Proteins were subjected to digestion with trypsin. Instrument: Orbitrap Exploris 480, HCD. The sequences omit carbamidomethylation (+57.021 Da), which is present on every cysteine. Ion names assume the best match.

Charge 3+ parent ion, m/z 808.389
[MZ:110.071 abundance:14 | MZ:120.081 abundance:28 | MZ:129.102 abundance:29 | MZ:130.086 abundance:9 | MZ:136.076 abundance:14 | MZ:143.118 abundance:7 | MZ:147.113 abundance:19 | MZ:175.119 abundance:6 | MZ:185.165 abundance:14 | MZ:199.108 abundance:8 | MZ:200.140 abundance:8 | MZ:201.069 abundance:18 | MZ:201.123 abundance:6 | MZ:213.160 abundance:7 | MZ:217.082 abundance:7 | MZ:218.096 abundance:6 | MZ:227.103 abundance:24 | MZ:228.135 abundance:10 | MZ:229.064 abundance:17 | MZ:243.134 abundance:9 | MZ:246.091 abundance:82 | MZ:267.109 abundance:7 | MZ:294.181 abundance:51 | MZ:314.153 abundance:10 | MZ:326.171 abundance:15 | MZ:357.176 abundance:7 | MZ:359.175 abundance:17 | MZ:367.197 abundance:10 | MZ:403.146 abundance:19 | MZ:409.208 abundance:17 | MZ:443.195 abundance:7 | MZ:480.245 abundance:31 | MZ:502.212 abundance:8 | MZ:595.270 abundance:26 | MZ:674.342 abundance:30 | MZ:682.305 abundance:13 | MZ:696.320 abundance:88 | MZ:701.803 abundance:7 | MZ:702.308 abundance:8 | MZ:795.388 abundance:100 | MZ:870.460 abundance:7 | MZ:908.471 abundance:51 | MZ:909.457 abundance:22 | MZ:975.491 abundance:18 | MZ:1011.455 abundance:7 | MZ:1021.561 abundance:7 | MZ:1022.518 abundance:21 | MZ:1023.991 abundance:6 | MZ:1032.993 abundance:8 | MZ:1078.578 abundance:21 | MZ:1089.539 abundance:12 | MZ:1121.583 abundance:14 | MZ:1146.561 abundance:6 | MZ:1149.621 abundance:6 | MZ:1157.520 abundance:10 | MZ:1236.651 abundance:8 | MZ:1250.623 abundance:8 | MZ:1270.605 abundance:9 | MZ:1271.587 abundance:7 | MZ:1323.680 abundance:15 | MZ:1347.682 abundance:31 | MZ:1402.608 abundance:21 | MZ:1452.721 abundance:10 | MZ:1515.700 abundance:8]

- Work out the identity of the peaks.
  y1 +K (147.113); y2 +F (294.181); y3 +D (409.208); y4 +A (480.245); y5 +D (595.270); y6 +T (696.320); y7 +V (795.388); y8 +L (908.471); y9 +L (1021.561); y10 +G (1078.578); y11 +A (1149.621); y12 +S (1236.651); y13 +S (1323.680); y14 +E (1452.721); y19(2+) (1032.993); y20(2+) +L (1089.539); y21(2+) +N (1146.561); b2 +MN (246.091); b3 +L (359.175); b13 (1402.608); b13(2+) (701.803); b14 +L (1515.700); y1-H2O (129.102); y1-NH3 (130.086); y19-H2O(2+) (1023.991); b2-NH3 (229.064); a2 (218.096); internal LV-CO (185.165); internal NL-CO (200.140); internal VT (201.123); internal LV (213.160); internal ES (217.082); internal NL (228.135); internal LE (243.134); internal HE (267.109); internal NLE (357.176); internal TDAD (403.146); immonium H (110.071); immonium F (120.081); b13(2+) isotope (702.308)

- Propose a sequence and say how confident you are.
    MNLEQAFHESSAGLLVTDADFK	0.99